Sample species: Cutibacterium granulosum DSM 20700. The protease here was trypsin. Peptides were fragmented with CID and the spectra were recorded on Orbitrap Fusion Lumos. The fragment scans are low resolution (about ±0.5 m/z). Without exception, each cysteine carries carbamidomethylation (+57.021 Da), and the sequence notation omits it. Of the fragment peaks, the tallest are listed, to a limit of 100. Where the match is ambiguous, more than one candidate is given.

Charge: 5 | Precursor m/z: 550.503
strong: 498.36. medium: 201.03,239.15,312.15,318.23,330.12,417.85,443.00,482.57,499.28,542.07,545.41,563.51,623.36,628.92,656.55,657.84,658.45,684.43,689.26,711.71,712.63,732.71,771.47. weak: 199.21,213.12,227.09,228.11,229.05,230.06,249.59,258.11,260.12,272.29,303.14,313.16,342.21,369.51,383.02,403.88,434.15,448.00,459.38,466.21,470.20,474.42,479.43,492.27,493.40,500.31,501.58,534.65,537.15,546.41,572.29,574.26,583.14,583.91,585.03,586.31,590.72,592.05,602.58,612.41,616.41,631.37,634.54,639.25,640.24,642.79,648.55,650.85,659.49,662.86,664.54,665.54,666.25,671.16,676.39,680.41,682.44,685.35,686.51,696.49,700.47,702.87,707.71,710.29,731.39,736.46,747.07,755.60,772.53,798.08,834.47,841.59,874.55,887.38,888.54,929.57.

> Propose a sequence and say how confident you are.
THMQHAQPVLLAHHLAAHAWPLIR
Estimated probability: 0.99

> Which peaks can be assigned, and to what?
498.36 -> y4; 684.43 -> y5; 755.60 -> y6; 482.57 -> y8^2; 711.71 -> y12^2; 239.15 -> b2; 318.23 -> b5^2; 834.47 -> b7; 417.85 -> b7^2; 628.92 -> b11^2; 665.54 -> b18^3; 874.55 -> y7-18; 689.26 -> b6-17 or b19^3; 499.28 -> y4 isotope

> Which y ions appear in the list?
y4, y5, y6, y8 and y12.